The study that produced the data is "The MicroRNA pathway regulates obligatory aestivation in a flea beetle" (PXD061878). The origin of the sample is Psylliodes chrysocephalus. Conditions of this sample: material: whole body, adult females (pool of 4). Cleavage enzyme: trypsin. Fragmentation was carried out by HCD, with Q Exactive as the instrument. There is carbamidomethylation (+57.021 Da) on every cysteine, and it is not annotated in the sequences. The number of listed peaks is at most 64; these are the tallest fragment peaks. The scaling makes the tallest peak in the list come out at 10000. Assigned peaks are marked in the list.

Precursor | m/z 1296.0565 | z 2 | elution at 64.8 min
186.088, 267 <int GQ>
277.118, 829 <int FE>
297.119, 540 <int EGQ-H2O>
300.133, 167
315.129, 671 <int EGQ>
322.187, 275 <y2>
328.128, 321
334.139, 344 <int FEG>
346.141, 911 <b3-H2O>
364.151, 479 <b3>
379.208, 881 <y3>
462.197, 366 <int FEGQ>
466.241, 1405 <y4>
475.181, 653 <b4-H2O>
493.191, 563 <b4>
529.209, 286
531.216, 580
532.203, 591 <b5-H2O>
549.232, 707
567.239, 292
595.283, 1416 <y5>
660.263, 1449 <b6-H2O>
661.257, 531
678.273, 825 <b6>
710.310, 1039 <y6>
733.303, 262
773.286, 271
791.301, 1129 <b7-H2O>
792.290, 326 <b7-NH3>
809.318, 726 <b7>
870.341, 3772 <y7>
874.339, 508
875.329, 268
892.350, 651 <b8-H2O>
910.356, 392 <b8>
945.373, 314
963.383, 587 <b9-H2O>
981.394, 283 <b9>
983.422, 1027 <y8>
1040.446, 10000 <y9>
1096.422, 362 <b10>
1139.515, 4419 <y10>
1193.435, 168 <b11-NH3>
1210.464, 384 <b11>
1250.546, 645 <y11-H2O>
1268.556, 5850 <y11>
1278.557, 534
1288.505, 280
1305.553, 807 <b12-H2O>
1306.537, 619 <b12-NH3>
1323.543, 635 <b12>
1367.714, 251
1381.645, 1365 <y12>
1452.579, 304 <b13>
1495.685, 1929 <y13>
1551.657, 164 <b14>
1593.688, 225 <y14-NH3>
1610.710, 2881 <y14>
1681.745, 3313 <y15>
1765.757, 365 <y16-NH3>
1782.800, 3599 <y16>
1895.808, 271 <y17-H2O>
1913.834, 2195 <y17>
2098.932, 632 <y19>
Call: ESFEGQMTADNIEVGICDESGFR
Est. probability: 99%
PTMs: only the fixed ones | Elemental formula: C107H163N29O42S2 | Bonds covered: 18 of 22 | Source protein: Proteasome subunit alpha type (PSYICH_LOCUS2840, A0A9P0CMX5) | Protein positions: 197-219 | Taxon: Psylliodes chrysocephalus | Order not fixed by the main ion series: E1-F3, G5-Q6, F22-R23